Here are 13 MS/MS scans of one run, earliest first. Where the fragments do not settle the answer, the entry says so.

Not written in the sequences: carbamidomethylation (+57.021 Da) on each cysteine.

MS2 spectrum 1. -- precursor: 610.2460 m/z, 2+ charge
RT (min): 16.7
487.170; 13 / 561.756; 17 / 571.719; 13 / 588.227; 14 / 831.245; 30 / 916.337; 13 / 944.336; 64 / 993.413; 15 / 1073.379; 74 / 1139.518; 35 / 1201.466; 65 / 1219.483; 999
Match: SRY[Phospho]TY[Phospho]LEK
Estimated confidence: 85%
Identified fragments:
b3: 487.170
b4: 588.227
b5: 831.245
b6: 944.336
b7: 1073.379
a6: 916.337
prec: 1219.483

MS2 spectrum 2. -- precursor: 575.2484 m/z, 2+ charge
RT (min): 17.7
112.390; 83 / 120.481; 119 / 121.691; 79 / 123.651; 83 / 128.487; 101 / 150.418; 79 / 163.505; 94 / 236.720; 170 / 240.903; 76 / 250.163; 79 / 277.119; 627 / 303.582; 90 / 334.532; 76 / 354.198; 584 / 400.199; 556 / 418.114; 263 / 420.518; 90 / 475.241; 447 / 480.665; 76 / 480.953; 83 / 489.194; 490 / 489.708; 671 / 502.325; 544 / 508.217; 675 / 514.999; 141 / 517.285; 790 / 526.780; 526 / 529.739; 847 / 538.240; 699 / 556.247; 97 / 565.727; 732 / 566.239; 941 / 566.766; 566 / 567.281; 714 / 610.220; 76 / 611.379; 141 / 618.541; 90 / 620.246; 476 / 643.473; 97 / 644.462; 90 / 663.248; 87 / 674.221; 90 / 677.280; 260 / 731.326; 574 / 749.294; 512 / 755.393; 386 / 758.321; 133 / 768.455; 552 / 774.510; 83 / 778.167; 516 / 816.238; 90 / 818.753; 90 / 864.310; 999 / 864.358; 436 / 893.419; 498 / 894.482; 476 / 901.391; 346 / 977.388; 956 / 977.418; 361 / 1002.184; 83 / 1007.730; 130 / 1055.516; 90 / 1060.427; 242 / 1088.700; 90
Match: ATLDEY[Phospho]TTR
Estimated confidence: 98%
Identified fragments:
y4: 620.246
y5: 749.294
y6: 864.310
y7: 977.388
y7^2+: 489.194
y8-18: 1060.427
prec-18^2+: 566.239

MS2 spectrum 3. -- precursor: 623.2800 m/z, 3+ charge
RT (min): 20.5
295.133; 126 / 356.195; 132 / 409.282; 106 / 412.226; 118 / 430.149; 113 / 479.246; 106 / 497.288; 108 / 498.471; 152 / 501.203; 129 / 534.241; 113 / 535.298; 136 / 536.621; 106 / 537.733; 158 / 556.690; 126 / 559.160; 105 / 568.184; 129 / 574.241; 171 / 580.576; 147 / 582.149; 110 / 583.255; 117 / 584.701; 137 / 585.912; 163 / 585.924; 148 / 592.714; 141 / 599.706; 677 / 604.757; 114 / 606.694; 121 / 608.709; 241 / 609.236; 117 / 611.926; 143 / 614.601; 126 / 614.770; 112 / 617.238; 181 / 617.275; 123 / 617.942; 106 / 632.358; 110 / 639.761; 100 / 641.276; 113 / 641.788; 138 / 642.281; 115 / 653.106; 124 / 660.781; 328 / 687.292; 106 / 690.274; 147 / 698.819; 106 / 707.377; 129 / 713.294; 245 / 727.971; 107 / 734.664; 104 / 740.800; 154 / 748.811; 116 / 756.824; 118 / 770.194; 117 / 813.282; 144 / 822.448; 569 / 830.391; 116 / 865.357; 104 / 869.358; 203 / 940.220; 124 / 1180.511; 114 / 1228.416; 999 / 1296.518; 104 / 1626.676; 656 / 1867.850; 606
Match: IQNSSGTDY[Phospho]PDIHAAAK
Estimated confidence: 90%
Identified fragments:
y5: 497.288
y8: 822.448
y10: 1180.511
y11^2+: 641.276
y13^2+: 713.294
y14^2+: 756.824
y15: 1626.676
b3: 356.195
y7-18: 707.377
y12-18^2+: 660.781
y16-17^2+: 869.358
prec-18^3+: 617.275

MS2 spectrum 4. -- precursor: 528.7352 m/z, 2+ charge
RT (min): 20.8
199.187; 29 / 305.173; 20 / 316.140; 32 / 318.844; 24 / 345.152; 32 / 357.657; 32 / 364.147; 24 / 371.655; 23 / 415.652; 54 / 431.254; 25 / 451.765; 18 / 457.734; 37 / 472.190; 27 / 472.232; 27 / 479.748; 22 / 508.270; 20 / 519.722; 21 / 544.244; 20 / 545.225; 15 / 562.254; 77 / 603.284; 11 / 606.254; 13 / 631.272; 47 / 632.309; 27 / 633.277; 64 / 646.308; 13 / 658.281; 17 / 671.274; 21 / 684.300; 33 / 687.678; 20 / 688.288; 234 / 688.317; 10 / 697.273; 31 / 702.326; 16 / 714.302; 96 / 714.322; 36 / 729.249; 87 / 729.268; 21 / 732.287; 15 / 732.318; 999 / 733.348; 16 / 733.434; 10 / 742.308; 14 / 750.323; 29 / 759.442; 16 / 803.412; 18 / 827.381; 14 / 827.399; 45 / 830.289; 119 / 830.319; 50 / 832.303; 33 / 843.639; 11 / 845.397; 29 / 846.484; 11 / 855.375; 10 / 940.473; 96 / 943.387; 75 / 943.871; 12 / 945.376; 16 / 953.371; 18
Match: LITS[Phospho]EEER
Estimated confidence: 99%
Identified fragments:
y4: 562.254
y5: 729.249
y6: 830.289
y6^2+: 415.652
y7: 943.387
y7^2+: 472.190
y4-18: 544.244
y4-17: 545.225
y5-98: 631.272
y5-98^2+: 316.140
y6-98: 732.318
y7-98: 845.397
b5-18: 606.254
prec-98^2+: 479.748
prec-18^2+: 519.722

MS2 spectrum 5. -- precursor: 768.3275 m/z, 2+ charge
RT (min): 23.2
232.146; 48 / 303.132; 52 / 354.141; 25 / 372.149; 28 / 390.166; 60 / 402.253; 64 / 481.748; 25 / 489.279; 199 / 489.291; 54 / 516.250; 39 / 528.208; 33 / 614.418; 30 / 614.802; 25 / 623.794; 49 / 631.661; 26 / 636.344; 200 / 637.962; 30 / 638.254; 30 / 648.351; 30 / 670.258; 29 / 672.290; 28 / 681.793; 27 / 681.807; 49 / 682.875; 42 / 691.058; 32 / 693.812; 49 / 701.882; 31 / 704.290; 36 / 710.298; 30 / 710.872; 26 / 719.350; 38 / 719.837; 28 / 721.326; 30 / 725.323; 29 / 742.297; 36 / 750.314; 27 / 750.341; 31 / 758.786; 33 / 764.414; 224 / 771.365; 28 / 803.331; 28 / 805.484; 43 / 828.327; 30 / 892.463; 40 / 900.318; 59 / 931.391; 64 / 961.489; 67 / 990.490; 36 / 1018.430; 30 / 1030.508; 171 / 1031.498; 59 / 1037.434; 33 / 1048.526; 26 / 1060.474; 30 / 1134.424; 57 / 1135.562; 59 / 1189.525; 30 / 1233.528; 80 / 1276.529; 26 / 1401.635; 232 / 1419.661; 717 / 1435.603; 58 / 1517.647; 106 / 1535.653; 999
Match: SSQSSS[Phospho]QQFSGIGR
Estimated confidence: 80%
Not ruled out: SSQSS[Phospho]SQQFSGIGR (15%)
Identified fragments (best match):
y2: 232.146
y4: 402.253
y5: 489.279
y6: 636.344
y7: 764.414
y8: 892.463
y11: 1233.528
b3: 303.132
b4: 390.166
b8: 900.318
b10: 1134.424
y9-98: 961.489
y10-98: 1048.526
y11-98: 1135.562
y12-18^2+: 672.290
b4-18: 372.149
prec-98^2+: 719.350
prec: 1535.653

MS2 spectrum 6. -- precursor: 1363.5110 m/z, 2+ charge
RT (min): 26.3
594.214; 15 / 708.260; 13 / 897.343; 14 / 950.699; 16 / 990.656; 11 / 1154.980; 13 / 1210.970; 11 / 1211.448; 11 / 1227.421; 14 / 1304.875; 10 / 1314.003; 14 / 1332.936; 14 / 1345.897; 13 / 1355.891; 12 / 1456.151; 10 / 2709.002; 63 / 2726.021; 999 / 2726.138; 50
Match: GSYGGGDGGYNGFGGDGGNY[Phospho]GGGPGYSSR
Estimated confidence: 15%
Not ruled out: GSYGGGDGGYNGFGGDGGNYGGGPGYS[Phospho]SR (10%); GSYGGGDGGYNGFGGDGGNYGGGPGYSS[Phospho]R (10%); GSYGGGDGGYNGFGGDGGNYGGGPGY[Phospho]SSR (10%)
Identified fragments (best match):
b7: 594.214
b9: 708.260
prec: 2726.021

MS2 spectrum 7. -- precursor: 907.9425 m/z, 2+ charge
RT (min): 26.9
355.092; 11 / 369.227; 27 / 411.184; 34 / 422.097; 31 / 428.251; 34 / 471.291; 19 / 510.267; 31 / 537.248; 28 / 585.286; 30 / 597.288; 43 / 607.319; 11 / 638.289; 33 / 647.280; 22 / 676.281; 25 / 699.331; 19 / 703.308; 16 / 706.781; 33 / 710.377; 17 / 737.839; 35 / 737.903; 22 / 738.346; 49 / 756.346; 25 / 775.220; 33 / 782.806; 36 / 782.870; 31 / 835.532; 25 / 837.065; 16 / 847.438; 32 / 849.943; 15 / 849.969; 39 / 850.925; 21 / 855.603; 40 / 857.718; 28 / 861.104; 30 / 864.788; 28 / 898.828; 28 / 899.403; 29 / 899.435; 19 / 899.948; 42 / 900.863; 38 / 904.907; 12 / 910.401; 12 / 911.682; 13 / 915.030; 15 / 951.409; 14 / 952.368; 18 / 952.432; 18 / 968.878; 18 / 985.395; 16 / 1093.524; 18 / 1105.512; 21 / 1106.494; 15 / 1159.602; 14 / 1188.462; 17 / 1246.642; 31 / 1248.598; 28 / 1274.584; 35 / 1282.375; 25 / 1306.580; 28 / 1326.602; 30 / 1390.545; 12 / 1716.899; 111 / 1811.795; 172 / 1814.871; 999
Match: DILPAAEHQTTS[Phospho]PVQK
Estimated confidence: 75%
Not ruled out: DILPAAEHQT[Phospho]TSPVQK (10%); DILPAAEHQTT[Phospho]SPVQK (5%)
Identified fragments (best match):
y4: 471.291
y9: 1105.512
b7: 710.377
b8: 847.438
prec-17^2+: 899.435
prec: 1814.871

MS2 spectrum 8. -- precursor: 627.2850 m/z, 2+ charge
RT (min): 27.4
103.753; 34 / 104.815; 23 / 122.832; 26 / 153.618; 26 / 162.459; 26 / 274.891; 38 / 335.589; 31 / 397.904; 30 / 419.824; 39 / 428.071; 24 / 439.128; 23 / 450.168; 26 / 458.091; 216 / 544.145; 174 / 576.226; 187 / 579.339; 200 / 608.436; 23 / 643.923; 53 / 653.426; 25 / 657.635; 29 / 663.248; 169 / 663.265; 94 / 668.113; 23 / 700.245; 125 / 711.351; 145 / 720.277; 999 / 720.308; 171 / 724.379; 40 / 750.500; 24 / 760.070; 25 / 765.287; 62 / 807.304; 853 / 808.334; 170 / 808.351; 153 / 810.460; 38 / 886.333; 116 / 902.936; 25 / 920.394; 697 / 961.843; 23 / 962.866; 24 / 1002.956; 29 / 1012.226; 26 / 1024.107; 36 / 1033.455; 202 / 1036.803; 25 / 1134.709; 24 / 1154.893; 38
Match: GYLISGSSY[Phospho]AR
Estimated confidence: 98%
Identified fragments:
y4: 576.226
y5: 663.248
y6: 720.277
y7: 807.304
y8: 920.394
y9: 1033.455

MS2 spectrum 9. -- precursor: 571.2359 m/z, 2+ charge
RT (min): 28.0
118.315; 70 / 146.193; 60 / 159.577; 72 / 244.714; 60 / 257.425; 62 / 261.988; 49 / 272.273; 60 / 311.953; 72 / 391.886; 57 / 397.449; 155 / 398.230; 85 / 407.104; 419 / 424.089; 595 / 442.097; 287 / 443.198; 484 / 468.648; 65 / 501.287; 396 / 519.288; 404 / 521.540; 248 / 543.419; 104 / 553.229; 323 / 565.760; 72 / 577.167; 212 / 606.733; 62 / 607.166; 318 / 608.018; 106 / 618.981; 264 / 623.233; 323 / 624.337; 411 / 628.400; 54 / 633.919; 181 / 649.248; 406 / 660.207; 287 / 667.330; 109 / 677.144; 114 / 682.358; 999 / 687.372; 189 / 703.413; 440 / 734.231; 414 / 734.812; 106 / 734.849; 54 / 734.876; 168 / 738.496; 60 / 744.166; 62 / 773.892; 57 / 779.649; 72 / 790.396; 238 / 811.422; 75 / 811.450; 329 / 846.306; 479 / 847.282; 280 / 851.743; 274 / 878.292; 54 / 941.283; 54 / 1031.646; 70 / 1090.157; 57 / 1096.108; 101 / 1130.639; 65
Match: ESY[Phospho]YQLMK
Estimated confidence: 70%
Not ruled out: ES[Phospho]YYQLMK (15%)
Identified fragments (best match):
y4: 519.288
y5: 682.358
y4-18: 501.287
b3-18: 442.097
b6-18: 846.306
b6-17: 847.282

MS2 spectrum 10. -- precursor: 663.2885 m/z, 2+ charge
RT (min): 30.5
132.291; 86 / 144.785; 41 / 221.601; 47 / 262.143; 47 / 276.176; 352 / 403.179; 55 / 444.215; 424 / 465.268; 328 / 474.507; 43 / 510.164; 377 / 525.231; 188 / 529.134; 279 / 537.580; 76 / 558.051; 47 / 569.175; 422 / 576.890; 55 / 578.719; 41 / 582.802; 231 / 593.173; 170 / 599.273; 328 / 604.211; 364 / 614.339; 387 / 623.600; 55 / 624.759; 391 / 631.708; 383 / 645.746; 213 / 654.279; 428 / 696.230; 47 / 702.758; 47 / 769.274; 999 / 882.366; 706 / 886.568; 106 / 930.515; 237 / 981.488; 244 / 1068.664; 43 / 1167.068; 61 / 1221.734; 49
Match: SENLIY[Phospho]TYDK
Estimated confidence: 50%
Not ruled out: SENLIYTY[Phospho]DK (40%)
Identified fragments (best match):
y2: 262.143
y5: 769.274
y6: 882.366
b4: 444.215
prec-18^2+: 654.279

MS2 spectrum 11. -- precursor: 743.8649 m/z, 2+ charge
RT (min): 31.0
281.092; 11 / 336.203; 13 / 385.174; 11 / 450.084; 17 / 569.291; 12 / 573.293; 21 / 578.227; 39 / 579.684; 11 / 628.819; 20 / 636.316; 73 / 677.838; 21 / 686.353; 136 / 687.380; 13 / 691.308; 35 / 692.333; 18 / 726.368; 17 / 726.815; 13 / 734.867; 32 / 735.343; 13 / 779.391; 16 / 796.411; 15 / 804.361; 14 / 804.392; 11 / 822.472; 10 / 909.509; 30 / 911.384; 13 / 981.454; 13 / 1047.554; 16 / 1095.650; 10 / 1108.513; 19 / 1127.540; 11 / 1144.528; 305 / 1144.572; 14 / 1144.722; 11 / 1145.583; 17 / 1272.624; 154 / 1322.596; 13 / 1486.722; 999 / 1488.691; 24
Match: DVKPENLLY[Phospho]TSK
Estimated confidence: 98%
Identified fragments:
y4: 578.227
y5: 691.308
y6: 804.392
y9: 1144.528
y10: 1272.624
y11^2+: 686.353
b5: 569.291
b7: 796.411
b8: 909.509
y11-17^2+: 677.838
b7-17: 779.391
b11-18: 1322.596
prec-18^2+: 734.867
prec-17^2+: 735.343
prec: 1486.722

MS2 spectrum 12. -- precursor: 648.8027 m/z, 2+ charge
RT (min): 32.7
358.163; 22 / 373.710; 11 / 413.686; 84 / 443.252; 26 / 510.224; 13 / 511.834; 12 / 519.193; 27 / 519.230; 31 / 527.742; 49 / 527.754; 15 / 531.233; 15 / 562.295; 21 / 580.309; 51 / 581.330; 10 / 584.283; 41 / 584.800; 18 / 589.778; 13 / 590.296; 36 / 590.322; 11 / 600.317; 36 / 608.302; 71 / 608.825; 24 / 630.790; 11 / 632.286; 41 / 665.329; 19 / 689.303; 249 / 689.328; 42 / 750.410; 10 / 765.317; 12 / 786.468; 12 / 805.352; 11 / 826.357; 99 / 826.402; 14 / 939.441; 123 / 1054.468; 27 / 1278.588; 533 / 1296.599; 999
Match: ELDLHGLY[Phospho]TR
Estimated confidence: 99%
Identified fragments:
y3: 519.193
y4: 632.286
y5: 689.303
y6: 826.357
y6^2+: 413.686
y7: 939.441
y8: 1054.468
y8^2+: 527.742
y9^2+: 584.283
b3: 358.163
b5: 608.302
b6: 665.329
y8-17^2+: 519.230
b5-18: 590.296
a5: 580.309
prec: 1296.599

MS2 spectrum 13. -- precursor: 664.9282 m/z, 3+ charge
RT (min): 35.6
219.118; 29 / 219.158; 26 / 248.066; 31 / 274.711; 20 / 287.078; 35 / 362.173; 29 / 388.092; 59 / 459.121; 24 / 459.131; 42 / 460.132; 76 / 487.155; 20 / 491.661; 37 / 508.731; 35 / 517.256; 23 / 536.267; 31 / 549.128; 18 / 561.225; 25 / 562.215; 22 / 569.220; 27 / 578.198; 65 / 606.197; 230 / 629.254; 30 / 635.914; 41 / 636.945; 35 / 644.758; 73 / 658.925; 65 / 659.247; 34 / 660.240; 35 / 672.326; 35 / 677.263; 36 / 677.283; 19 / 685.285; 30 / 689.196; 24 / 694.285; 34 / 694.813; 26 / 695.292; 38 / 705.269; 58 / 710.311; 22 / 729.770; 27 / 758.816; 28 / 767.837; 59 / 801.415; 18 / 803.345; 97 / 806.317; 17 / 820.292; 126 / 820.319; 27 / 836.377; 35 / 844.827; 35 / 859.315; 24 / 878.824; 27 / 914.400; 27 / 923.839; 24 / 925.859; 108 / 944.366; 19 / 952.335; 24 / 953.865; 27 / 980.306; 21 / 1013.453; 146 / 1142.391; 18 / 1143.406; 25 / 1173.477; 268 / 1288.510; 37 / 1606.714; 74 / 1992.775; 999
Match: SGY[Phospho]AFVDCPDEHWAMK
Estimated confidence: 98%
Identified fragments:
y5: 672.326
y8: 1013.453
y9: 1173.477
y10: 1288.510
y10^2+: 644.758
y11^2+: 694.285
y12^2+: 767.837
y13^2+: 803.345
y15^3+: 635.914
b3: 388.092
b4: 459.131
b5: 606.197
b6: 705.269
b7: 820.292
b8: 980.306
b15^2+: 923.839
y4-18: 517.256
y11-18^2+: 685.285
y12-18^2+: 758.816
y15-18^2+: 944.366
a5: 578.198
prec-18^3+: 658.925
prec-17^3+: 659.247
prec: 1992.775
int FVD: 362.173

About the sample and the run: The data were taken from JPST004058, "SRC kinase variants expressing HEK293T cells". Sample from Homo sapiens. Recorded for this sample: strain: HEK293T; material: cell lysate; extract: TiO2 phosphopeptide enrichment. The sample was digested using trypsin.